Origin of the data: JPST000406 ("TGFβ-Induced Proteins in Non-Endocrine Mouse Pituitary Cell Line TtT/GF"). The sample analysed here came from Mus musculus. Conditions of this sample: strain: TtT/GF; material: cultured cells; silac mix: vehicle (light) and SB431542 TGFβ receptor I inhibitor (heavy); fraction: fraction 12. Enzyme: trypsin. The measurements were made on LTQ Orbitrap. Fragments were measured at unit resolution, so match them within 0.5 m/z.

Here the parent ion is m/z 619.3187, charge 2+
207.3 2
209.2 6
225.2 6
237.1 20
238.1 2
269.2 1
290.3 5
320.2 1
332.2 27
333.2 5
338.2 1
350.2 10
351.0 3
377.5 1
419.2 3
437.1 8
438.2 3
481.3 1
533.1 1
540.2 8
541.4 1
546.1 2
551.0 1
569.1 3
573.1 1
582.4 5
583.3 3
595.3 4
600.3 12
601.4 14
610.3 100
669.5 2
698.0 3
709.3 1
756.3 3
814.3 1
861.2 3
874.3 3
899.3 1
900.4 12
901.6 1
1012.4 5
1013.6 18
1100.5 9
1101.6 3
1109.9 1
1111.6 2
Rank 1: HSLGSSEYPVR[+6.0201]
Confidence: firm, 99%
Mods: a heavy SILAC label on R11; Monoisotopic mass: 1236.6194 Da; Bond coverage: 7 of 10; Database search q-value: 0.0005; Source protein: Galactokinase (Galk1, Q9R0N0); Position in protein: 229-239; Species: Mus musculus; Measured neutral mass: 1236.623 Da
Ion assignments:
* 225.2 = b2
* 540.2 = y4
* 569.1 = b6
* 610.3 = prec-18^2+
* 756.3 = y6
* 861.2 = b8
* 900.4 = y8
* 1013.6 = y9
* 1100.5 = y10
* 1101.6 = y10 isotope